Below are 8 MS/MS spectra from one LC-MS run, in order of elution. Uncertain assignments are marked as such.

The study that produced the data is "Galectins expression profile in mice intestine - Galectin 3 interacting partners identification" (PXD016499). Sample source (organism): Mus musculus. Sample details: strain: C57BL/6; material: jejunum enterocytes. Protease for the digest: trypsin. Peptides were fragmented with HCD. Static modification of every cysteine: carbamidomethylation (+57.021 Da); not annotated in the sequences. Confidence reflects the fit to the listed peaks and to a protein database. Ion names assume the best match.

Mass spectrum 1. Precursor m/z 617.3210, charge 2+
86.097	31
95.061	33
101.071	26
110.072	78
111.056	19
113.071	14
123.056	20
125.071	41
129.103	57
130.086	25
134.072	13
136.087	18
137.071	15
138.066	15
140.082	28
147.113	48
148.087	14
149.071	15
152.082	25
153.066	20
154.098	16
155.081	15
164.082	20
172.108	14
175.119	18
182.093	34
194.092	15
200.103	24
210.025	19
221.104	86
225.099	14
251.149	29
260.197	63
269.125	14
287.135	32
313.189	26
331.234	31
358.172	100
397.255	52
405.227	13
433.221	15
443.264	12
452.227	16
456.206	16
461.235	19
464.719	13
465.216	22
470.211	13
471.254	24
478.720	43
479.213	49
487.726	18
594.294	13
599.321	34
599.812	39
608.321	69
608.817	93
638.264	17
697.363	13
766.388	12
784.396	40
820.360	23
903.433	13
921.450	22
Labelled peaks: 147.113 [y1] | 260.197 [y2] | 397.255 [y3] | 697.363 [y6] | 784.396 [y7] | 921.450 [y8] | 461.235 [y8++] | 200.103 [b2] | 313.189 [b3] | 594.294 [b6] | 487.726 [b9++] | 129.103 [y1-H2O] | 130.086 [y1-NH3] | 766.388 [y7-H2O] | 452.227 [y8-H2O++] | 182.093 [b2-H2O] | 433.221 [b4-NH3] | 820.360 [b8-NH3] | 478.720 [b9-H2O++] | 479.213 [b9-NH3++] | 101.071 [a1] | 172.108 [a2] | 608.321 [p-H2O++] | 225.099 [internal HS] | 251.149 [internal LH] | 86.097 [L/I immonium] | 110.072 [H immonium] | 608.817 [p-H2O++ iso1]
Match: QALHSGQN(+0.98)HLK
Confidence in the match: good, 85%
Competing matches: QALHSGQ(+0.98)NHLK - speculative, 15%
Modified residues: deamidation on N8; Cleavages seen: 8 of 10; Protein's organism: Mus musculus

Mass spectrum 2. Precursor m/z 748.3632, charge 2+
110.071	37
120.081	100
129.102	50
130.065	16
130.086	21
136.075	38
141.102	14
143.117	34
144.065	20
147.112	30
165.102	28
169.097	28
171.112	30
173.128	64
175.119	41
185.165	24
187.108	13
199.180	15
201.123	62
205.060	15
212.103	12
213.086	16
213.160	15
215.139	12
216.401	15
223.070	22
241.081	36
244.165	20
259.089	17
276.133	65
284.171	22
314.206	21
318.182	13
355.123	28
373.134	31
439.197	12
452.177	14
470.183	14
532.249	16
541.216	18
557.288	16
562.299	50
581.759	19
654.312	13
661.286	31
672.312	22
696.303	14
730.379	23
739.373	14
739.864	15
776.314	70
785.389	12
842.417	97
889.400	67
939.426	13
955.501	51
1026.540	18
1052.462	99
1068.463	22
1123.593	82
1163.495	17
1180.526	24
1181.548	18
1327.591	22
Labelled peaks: 147.112 [y1] | 284.171 [y2] | 557.288 [y4] | 672.312 [y5] | 785.389 [y6] | 842.417 [y7] | 955.501 [y8] | 1026.540 [y9] | 1123.593 [y10] | 562.299 [y10++] | 259.089 [b2] | 373.134 [b3] | 470.183 [b4] | 541.216 [b5] | 654.312 [b6] | 939.426 [b9] | 129.102 [y1-H2O] | 130.086 [y1-NH3] | 241.081 [b2-H2O] | 355.123 [b3-H2O] | 452.177 [b4-H2O] | 144.065 [a1] | 110.071 [H immonium]
Match: (+42.01)-ESNPALGIDCLHK
Confidence in the match: fair, 80%
Competing matches: something else - speculative, 20%

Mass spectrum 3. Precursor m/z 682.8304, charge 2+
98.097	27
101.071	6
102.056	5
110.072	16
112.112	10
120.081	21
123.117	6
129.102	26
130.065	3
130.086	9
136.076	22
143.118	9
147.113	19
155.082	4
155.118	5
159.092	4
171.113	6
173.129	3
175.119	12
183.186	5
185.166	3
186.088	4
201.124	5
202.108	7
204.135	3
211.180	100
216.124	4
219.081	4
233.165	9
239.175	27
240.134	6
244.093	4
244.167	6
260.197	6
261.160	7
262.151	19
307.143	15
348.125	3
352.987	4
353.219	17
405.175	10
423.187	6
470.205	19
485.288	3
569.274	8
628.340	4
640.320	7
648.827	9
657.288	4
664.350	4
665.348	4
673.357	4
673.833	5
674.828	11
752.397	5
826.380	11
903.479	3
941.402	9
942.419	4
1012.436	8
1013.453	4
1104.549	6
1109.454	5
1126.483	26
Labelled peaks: 147.113 [y1] | 307.143 [y2] | 470.205 [y3] | 569.274 [y4] | 826.380 [y7] | 941.402 [y8] | 1012.436 [y9] | 1126.483 [y10] | 239.175 [b2] | 353.219 [b3] | 129.102 [y1-H2O] | 130.086 [y1-NH3] | 405.175 [y7-NH3++] | 1109.454 [y10-NH3] | 112.112 [a1] | 211.180 [a2] | 143.118 [internal AV-CO] | 171.113 [internal AV] | 186.088 [internal NA] | 244.093 [internal ADG] | 102.056 [E immonium] | 136.076 [Y immonium]
Match: (+26.02)-LVNADGEAVYCK
Confidence in the match: good, 85%
Competing matches: something else - speculative, 15%
Modified residues: an acetaldehyde adduct on the N-terminus; Cleavages seen: 8 of 11; Protein's organism: Mus musculus

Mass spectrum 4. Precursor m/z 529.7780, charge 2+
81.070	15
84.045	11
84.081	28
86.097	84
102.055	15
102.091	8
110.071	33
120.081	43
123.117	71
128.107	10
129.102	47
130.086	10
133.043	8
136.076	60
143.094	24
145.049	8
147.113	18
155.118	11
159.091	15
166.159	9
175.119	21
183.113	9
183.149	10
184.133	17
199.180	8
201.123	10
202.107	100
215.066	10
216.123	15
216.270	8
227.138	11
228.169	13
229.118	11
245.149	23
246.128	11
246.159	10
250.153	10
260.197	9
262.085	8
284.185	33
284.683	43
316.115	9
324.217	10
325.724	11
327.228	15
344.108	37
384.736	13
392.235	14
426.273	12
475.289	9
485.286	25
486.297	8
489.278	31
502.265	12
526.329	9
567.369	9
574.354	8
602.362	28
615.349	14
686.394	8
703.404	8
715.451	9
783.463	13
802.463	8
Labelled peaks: 175.119 [y1] | 489.278 [y5] | 602.362 [y6] | 715.451 [y7] | 215.066 [b2] | 344.108 [b3] | 316.115 [a3] | 84.045 [E-H2O immonium] | 86.097 [L/I immonium] | 102.055 [E immonium]
Match: (+42.01)-DGEIIGLSGR
Confidence in the match: tentative, 60%
Competing matches: something else - tentative, 40%

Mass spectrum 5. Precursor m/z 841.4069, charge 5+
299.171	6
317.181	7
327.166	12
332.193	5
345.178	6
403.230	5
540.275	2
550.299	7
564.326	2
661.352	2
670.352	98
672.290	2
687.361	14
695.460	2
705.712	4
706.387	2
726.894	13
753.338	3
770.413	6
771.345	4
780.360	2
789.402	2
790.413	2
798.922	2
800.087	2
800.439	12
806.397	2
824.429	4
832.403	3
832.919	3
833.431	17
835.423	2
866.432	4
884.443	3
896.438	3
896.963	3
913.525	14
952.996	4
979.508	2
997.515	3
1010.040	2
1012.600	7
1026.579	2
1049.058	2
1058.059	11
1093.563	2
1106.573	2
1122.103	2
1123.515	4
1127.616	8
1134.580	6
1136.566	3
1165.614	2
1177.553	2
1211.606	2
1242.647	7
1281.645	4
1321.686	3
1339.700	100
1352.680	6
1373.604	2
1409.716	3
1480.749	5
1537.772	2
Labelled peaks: 896.438 [y15++] | 952.996 [y16++] | 1058.059 [y18++] | 705.712 [y18+++] | 1093.563 [y19++] | 1122.103 [y20++] | 1165.614 [y21++] | 1373.604 [b12] | 1049.058 [y18-H2O++] | 771.345 [b13-H2O++]
Match: VNPSQTHNNM(+15.99)YAWGQESGAPILTDDVSLQVFM(+15.99)DHLKK
Confidence in the match: speculative, 25%
Competing matches: VNPSQTHNNMYAW(+15.99)GQESGAPILTDDVSLQVFM(+15.99)DHLKK - speculative, 5%; VNP(+15.99)SQTHNNMYAWGQESGAPILTDDVSLQVFM(+15.99)DHLKK - speculative, 5%; something else - fair, 65%

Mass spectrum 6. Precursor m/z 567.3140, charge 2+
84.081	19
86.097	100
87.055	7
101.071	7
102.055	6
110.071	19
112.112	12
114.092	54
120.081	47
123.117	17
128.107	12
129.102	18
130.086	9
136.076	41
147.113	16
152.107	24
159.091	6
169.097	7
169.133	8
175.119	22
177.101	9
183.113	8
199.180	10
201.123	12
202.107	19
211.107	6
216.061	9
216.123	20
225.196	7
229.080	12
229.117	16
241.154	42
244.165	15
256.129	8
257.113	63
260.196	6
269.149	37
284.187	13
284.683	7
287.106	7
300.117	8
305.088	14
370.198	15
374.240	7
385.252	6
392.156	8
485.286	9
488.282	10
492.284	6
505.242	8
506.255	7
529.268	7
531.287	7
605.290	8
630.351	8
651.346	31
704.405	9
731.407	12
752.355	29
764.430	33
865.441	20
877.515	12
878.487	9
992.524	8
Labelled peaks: 147.113 [y1] | 260.196 [y2] | 374.240 [y3] | 488.282 [y4] | 651.346 [y5] | 764.430 [y6] | 877.515 [y7] | 257.113 [b2] | 370.198 [b3] | 129.102 [y1-H2O] | 130.086 [y1-NH3] | 114.092 [a1] | 229.117 [a2] | 392.156 [internal YNN] | 505.242 [internal LYNN] | 84.081 [K-NH3 immonium] | 86.097 [L/I immonium] | 87.055 [N immonium] | 136.076 [Y immonium]
Match: (+42.01)-VDILYNNIK
Confidence in the match: good, 85%
Competing matches: something else - speculative, 15%
Modified residues: acetylation on the N-terminus; Cleavages seen: 7 of 8

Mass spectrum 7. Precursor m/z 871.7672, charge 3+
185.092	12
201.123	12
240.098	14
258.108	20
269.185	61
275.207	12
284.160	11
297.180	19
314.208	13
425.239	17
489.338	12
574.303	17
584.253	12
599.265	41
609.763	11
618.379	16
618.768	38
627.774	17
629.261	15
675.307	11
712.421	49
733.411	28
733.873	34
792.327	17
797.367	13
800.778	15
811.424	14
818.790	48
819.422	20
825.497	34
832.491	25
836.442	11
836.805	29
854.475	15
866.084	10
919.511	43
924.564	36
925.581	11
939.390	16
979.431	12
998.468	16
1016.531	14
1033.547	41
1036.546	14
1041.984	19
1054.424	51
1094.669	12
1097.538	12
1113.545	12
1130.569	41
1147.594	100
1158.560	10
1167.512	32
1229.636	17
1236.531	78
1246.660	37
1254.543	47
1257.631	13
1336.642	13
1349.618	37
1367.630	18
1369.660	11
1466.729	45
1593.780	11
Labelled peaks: 275.207 [y2] | 489.338 [y4] | 618.379 [y5] | 733.411 [y6] | 832.491 [y7] | 919.511 [y8] | 1033.547 [y9] | 1147.594 [y10] | 574.303 [y10++] | 1246.660 [y11] | 258.108 [b2] | 629.261 [b5] | 792.327 [b6] | 939.390 [b7] | 1054.424 [b8] | 1167.512 [b9] | 584.253 [b9++] | 1254.543 [b10] | 627.774 [b10++] | 1367.630 [b11] | 998.468 [b17++] | 1016.531 [y9-NH3] | 1130.569 [y10-NH3] | 1229.636 [y11-NH3] | 240.098 [b2-H2O] | 1236.531 [b10-H2O] | 618.768 [b10-H2O++] | 1349.618 [b11-H2O] | 675.307 [b11-H2O++] | 866.084 [p-NH3+++] | 201.123 [internal LS] | 314.208 [internal LSL]
Match: (+42.01)-SQYAHYFDLSLVNNSVDETLKK
Confidence in the match: tentative, 40%
Competing matches: something else - tentative, 60%

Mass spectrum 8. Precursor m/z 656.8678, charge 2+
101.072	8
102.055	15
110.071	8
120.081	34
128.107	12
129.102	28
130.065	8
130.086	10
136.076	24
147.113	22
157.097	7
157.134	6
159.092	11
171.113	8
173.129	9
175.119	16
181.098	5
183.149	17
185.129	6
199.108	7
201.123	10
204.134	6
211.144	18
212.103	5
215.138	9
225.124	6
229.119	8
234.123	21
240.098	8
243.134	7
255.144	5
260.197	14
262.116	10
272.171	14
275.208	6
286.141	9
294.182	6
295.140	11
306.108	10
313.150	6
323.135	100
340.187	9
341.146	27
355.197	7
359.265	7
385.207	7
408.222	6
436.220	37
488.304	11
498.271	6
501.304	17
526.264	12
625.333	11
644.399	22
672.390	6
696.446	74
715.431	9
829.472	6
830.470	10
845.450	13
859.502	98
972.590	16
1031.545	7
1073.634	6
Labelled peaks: 175.119 [y1] | 272.171 [y2] | 696.446 [y6] | 859.502 [y7] | 972.590 [y8] | 1073.634 [y9] | 240.098 [b2] | 341.146 [b3] | 255.144 [y2-NH3] | 323.135 [b3-H2O] | 436.220 [b4-H2O] | 212.103 [a2] | 313.150 [a3] | 171.113 [internal PT-CO] | 181.098 [internal PT-H2O] | 183.149 [internal PL-CO] | 199.108 [internal PT] | 211.144 [internal PL] | 215.138 [internal TI] | 136.076 [Y immonium]
Match: (+27.99)-NPTIYPLTLPR
Confidence in the match: good, 90%
Modified residues: formylation on the N-terminus; Cleavages seen: 6 of 10